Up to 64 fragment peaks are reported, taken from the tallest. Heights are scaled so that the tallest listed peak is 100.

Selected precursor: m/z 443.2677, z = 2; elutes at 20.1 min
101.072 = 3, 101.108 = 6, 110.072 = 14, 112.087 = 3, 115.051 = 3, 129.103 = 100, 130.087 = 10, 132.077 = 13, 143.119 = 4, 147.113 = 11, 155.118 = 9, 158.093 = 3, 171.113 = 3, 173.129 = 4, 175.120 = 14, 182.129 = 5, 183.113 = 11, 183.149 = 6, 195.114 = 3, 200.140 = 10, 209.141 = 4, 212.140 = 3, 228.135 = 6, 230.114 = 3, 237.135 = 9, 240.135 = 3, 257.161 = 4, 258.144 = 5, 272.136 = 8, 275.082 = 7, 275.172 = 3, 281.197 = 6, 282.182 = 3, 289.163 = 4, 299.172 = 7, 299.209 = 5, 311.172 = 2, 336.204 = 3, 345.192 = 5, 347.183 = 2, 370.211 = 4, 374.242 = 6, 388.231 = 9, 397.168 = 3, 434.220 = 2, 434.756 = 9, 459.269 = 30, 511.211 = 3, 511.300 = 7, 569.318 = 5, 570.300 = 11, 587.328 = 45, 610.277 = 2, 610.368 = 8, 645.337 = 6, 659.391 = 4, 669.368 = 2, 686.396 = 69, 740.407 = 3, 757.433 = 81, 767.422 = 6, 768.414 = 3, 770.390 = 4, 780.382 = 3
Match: KAVQAVNR, probability 99%
Molecular formula: C37H68N14O11
Monoisotopic mass: 884.5192 Da
Error: +1.9 ppm
Bond coverage: 7 of 7
Protein's organism: Homo sapiens
Residues the ladder does not order: none
What each peak is: {"101.072": "immonium Q", "101.108": "a1", "112.087": "immonium R-NH3", "143.119": "int(AV-CO)", "158.093": "y1-NH3", "171.113": "int(AV)", "175.120": "y1", "182.129": "b2-H2O", "183.113": "b2-NH3", "200.140": "b2", "228.135": "int(VQ)", "272.136": "y2-NH3", "281.197": "b3-H2O", "282.182": "b3-NH3", "289.163": "y2", "299.172": "int(AVQ)", "299.209": "b3", "370.211": "int(AVQA)", "388.231": "y3", "434.756": "p-NH3++", "459.269": "y4", "570.300": "y5-NH3", "587.328": "y5", "669.368": "y6-NH3", "686.396": "y6", "740.407": "y7-NH3", "757.433": "y7"}

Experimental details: The sample under study is from Homo sapiens. Recorded for this sample: material: cell line; strain: PEO1. The peptides come from proteins digested with trypsin. Spectra were acquired by HCD fragmentation.